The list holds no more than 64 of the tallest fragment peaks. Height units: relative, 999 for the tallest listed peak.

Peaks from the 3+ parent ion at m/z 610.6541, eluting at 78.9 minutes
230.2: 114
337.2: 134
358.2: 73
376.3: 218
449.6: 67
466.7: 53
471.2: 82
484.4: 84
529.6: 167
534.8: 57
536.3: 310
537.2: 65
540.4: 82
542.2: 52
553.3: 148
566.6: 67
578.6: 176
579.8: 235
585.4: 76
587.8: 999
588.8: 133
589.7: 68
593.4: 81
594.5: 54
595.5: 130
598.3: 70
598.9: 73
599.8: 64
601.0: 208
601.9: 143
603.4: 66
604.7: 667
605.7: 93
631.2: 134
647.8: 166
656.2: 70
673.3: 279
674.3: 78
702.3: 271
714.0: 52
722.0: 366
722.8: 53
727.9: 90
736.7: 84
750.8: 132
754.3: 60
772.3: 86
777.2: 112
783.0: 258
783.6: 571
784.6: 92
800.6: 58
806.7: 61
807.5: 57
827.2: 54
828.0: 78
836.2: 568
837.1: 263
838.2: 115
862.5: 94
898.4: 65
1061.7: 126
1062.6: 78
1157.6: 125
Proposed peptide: (+229.16)-QINAQNC(+57.02)VHC(+57.02)K(+229.16)
Estimated confidence: 0.99
Modified residues: a TMT 6/10/11-plex tag on the N-terminus, carbamidomethylation on C7, carbamidomethylation on C10 and a TMT 6/10/11-plex tag on K11
Formula: C70[13C]8H130N22[15N]2O22S2
Monoisotopic mass: 1828.9442 Da
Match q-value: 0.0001
From protein: Electron transfer flavoprotein-ubiquinone oxidoreductase, mitochondrial (Etfdh, Q6UPE1)
Protein's organism: Rattus norvegicus
Order not shown by the fragments: Q5-N6
Assigned peaks:
| m/z | ion |
|---|---|
| 376.3 | y1 |
| 536.3 | y2 |
| 673.3 | y3 |
| 337.2 | y3^2+ |
| 772.3 | y4 |
| 466.7 | y5^2+ |
| 587.8 | y7^2+ |
| 736.7 | y10^2+ |
| 358.2 | b1 |
| 471.2 | b2 |
| 585.4 | b3 |
| 898.4 | b6 |
| 529.6 | b7^2+ |
| 1157.6 | b8 |
| 647.8 | b9^2+ |
| 727.9 | b10^2+ |
| 604.7 | prec-H2O^3+ |
| 537.2 | y2 13C |
| 674.3 | y3 13C |

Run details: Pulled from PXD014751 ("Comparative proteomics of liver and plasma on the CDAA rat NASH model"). Source organism: Rattus norvegicus. Sample details: strain: Han Wistar (RjHan:WI); time: 12 weeks on diet; diet: CDAA and CSAA animals mixed in one TMT plex. Proteolysis was carried out with trypsin. Which instrument and fragmentation? Orbitrap Fusion Lumos and CID. Fragment tolerance: 0.5 m/z.